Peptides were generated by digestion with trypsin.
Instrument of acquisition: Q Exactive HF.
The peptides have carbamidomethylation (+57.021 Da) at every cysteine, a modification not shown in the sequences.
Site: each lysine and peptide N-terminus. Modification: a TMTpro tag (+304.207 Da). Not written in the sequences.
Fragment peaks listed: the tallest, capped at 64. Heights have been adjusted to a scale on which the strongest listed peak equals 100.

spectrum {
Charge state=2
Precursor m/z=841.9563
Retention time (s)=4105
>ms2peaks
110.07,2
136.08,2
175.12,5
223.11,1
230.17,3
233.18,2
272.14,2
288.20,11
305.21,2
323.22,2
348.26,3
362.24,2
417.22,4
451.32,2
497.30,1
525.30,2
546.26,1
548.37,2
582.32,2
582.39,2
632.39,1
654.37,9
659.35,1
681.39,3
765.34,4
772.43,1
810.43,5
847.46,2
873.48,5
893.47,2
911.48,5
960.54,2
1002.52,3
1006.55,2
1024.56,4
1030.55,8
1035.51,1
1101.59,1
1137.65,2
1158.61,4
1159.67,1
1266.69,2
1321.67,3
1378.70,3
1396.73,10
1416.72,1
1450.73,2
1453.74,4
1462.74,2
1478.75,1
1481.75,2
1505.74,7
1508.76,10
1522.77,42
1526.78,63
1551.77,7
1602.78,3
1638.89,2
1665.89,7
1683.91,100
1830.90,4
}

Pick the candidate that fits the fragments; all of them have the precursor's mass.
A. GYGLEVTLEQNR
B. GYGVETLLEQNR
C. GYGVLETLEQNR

Choice B (GYGVETLLEQNR). b and y ions matched in the spectrum: 13 for A, 19 for B and 15 for C.

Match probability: 99%
Interpreted peaks: 175.12 is y1 +R, 417.22 is y3 +QN, 546.26 is y4 +E, 659.35 is y5 +L, 772.43 is y6 +L, 873.48 is y7 +T, 1002.52 is y8 +E, 1101.59 is y9 +V, 1158.61 is y10 +G, 1321.67 is y11 +Y, 362.24 is b1 +G, 525.30 is b2 +Y, 582.32 is b3 +G, 681.39 is b4 +V, 810.43 is b5 +E, 911.48 is b6 +T, 1024.56 is b7 +L, 1137.65 is b8 +L, 1266.69 is b9 +E, 272.14 is y2-NH3, 893.47 is b6-H2O, 1006.55 is b7-H2O, 497.30 is a2, 136.08 is immonium Y, 305.21 is whole tag